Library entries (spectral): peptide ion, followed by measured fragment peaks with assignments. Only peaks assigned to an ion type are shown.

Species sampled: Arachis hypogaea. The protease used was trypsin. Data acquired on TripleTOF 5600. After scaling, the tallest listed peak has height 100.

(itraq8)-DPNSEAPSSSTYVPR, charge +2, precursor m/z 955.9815
272.171 18 y2+
305.210 6 intact tag
420.233 100 b1+
718.367 6 b4+
809.425 6 y7+
847.415 14 b5+
918.434 16 b6+
946.953 14 parent-H2O++
993.516 31 y9+
1064.548 15 y10+
1189.560 3 b9+
1193.602 8 y11+
1280.601 9 y12+
1491.708 83 y14+
P(correct): 99%

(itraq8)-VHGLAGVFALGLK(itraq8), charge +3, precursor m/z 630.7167
110.071 30 imm H
195.089 9 HG internal
305.213 24 intact tag
403.270 6 y5++
404.277 68 b1+
451.319 49 y1+
513.338 5 a2+
541.339 11 b2+
564.401 21 y2+
598.362 65 b3+
621.423 38 y3+
683.446 19 a4+
711.423 9 b12-H2O++
711.444 28 b4+
734.510 14 y4+
782.473 30 b5+
839.496 100 b6+
938.579 32 b7+
1057.647 3 a8+
1067.626 4 b8-H2O+
1085.634 21 b8+
1156.681 9 b9+
P(correct): 99%

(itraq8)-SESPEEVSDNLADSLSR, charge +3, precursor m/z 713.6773
175.120 66 y1+
305.215 82 intact tag
462.261 93 y4+
503.275 38 b2-H2O+
521.288 82 b2+
580.328 27 a3+
590.305 71 b3-H2O+
608.313 100 b3+
834.429 49 b5+
875.472 34 y8+
963.461 77 b6+
990.480 45 y9+
1060.509 38 y10-NH3+
1062.534 27 b7+
P(correct): 99%

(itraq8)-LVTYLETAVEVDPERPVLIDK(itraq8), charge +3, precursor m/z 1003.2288
390.305 24 a1+
418.304 47 b1+
451.317 100 y1+
600.402 13 b3-H2O+
685.906 44 y9++
763.465 13 b4-H2O+
781.465 23 b4+
894.547 25 b5+
988.631 18 y6+
993.065 14 y15++
1023.606 24 b6+
1144.719 14 y7+
1195.665 22 b8+
1295.727 26 y20++
1352.806 22 y9-H2O+
1370.840 24 y9+
1584.897 13 y11+
P(correct): 99%

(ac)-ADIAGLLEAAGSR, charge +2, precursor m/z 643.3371
158.095 16 y1-NH3+
175.118 34 y1+
229.084 32 b2+
242.151 17 IAG internal
262.155 10 y2+
302.147 15 y3-NH3+
314.172 61 a3+
319.173 20 y3+
342.167 100 b3+
390.211 17 y4+
413.202 53 b4+
444.224 15 y5-NH3+
461.249 49 y5+
470.233 28 b5+
590.288 61 y6+
703.378 60 y7+
816.450 19 y8+
873.483 64 y9+
944.514 60 y10+
P(correct): 99%